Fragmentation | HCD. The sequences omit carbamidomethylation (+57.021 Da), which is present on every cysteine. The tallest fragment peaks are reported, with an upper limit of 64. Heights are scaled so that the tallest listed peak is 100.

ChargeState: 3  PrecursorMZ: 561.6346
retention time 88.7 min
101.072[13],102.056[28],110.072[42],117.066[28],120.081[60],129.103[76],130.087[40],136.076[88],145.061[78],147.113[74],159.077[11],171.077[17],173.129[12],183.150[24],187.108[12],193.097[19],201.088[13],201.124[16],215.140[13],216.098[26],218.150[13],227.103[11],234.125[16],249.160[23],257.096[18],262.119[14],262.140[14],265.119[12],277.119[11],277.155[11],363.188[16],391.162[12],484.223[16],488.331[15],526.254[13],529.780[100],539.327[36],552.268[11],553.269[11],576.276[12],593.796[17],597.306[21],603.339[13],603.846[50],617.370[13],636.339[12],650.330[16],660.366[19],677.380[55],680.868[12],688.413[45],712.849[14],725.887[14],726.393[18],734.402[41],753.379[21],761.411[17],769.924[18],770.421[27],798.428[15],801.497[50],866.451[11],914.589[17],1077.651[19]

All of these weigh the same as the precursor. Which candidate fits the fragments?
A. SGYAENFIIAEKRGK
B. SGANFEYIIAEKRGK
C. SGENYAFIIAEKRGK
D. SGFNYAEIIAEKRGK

The answer is B, SGANFEYIIAEKRGK.

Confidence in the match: firm, 99%
What each peak is: 147.113 y1, 488.331 y4, 617.370 y5, 688.413 y6, 801.497 y7, 914.589 y8, 1077.651 y9, 539.327 y9++, 603.846 y10++, 677.380 y11++, 734.402 y12++, 769.924 y13++, 798.428 y14++, 145.061 b2, 216.098 b3, 129.103 y1-H2O, 130.087 y1-NH3, 187.108 y2-NH3, 725.887 y12-NH3++, 761.411 y13-NH3++, 117.066 a2, 201.088 AE internal, 234.125 NF-CO internal, 249.160 YI-CO internal, 262.119 NF internal, 277.119 FE internal, 277.155 YI internal, 391.162 NFE internal, 553.269 FEYI internal, 102.056 immonium E, 120.081 immonium F, 136.076 immonium Y, 726.393 y12-NH3++ 13C, 770.421 y13++ 13C